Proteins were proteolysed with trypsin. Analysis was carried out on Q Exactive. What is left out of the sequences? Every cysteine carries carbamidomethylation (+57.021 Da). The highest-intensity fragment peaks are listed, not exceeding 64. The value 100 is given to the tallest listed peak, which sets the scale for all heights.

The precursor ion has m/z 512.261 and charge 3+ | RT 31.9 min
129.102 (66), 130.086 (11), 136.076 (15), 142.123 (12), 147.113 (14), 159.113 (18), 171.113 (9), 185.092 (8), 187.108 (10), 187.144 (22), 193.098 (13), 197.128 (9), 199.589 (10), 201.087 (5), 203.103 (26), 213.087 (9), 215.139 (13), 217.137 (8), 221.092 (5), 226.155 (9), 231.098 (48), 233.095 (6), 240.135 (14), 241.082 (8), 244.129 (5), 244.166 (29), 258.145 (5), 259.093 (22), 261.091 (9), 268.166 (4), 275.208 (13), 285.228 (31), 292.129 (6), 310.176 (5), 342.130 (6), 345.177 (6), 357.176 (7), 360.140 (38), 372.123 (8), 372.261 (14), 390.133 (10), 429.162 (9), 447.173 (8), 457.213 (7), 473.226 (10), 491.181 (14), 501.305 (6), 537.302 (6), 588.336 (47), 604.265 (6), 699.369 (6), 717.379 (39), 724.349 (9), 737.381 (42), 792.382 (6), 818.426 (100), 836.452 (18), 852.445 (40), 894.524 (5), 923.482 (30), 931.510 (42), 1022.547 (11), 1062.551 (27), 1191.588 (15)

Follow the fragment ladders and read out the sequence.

The precursor has m/z 512.261 and charge 3+, which gives a neutral mass of 1533.761 Da.

From the C-terminus, the y series, with water plus one proton (19.018) as its origin:
y1 147.113: +128.095 = K
y2 244.166: +97.053 = P
y3 372.261: +128.095 = K
y4 501.305: +129.044 = E
y5 588.336: +87.031 = S
y6 717.379: +129.043 = E
y7 818.426: +101.047 = T
y8 931.510: +113.084 = L/I
y9 1062.551: +131.041 = M
y10 1191.588: +129.037 = E
Last y -> MH+ (whole peptide): 343.18 = a gap, not read here

With a proton (1.007) as the starting point, the b ladder from the N-terminus reads:
b2 215.139: +214.132 = a gap (could be L/I + T, in either order)
b4 473.226: +258.087 = possibly E + E
b5 604.265: +131.039 = M

Between the cleavages of b 215.139 and y 1191.588, by the precursor mass: 129.05 = E

Sequence with mass gaps: <gap 214.132>EEMLTESEKPK. I and L are not distinguished.

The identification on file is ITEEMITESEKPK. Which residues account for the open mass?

214.132 Da is IT, whose residues add up to 214.132.
The whole peptide comes to 1533.760 Da, against 1533.761 measured.

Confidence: 0.99
Assigned peaks: 129.102 is y(1)-H2O, 130.086 is y(1)-NH3, 147.113 is y(1), 187.144 is a(2), 197.128 is b(2)-H2O, 215.139 is b(2), 226.155 is y(2)-H2O, 244.166 is y(2), 342.130 is internal TEE-H2O, 345.177 is internal SEK, 360.140 is internal TEE, 372.123 is internal EEM-H2O, 372.261 is y(3), 390.133 is internal EEM, 447.173 is internal TESE, 473.226 is b(4), 491.181 is internal TEEM, 501.305 is y(4), 588.336 is y(5), 604.265 is b(5), 699.369 is y(6)-H2O, 717.379 is y(6), 818.426 is y(7), 931.510 is y(8), 1062.551 is y(9), 1191.588 is y(10)